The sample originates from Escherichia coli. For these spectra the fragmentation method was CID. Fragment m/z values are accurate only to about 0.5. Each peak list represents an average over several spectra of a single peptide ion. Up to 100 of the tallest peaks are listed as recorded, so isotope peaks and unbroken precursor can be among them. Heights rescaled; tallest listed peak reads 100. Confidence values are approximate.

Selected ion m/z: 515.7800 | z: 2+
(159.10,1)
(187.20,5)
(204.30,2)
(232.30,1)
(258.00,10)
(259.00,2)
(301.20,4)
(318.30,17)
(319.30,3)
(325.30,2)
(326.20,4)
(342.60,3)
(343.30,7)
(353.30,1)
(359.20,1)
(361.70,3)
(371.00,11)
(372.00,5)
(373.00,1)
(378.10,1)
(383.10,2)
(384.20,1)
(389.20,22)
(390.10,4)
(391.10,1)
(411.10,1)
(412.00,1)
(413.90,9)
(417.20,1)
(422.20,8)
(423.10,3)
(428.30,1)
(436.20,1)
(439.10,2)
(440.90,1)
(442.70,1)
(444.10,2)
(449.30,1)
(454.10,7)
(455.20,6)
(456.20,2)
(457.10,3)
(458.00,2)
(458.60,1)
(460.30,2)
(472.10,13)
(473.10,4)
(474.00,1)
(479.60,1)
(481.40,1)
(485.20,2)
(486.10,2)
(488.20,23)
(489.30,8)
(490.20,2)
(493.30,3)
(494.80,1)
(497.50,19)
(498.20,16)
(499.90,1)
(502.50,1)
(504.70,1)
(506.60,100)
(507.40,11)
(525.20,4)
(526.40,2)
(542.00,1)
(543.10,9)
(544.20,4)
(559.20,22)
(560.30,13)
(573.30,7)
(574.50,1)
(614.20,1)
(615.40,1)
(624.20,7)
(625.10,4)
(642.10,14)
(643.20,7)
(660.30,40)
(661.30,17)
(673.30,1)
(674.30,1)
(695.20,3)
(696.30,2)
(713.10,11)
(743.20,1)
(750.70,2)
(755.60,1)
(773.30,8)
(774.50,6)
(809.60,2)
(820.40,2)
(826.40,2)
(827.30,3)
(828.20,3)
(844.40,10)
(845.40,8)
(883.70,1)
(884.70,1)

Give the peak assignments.
258.00 b(3)+, 371.00 b(4)+, 389.20 y(4)+, 390.10 y(4)+ isotope, 444.10 a(5)+, 454.10 b(5)-H2O+, 472.10 b(5)+, 473.10 b(5)+ isotope, 488.20 y(5)+, 489.30 y(5)+ isotope, 506.60 precursor-H2O++, 525.20 b(6)-H2O+, 543.10 b(6)+, 544.20 b(6)+ isotope, 559.20 y(6)+, 624.20 b(7)-H2O+, 660.30 y(7)+, 661.30 y(7)+ isotope, 695.20 b(8)-H2O+, 773.30 y(8)+, 827.30 b(9)+, 844.40 y(9)+

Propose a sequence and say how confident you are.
{"GEALTAVANGK": "almost certain"}

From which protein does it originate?
Flagellin (fliC, P04949), residues 396 to 406.

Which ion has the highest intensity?
That's precursor-H2O++ at m/z 506.60, in other words the whole peptide after loss of water.

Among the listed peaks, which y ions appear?
y4, y5, y6, y7, y8 and y9.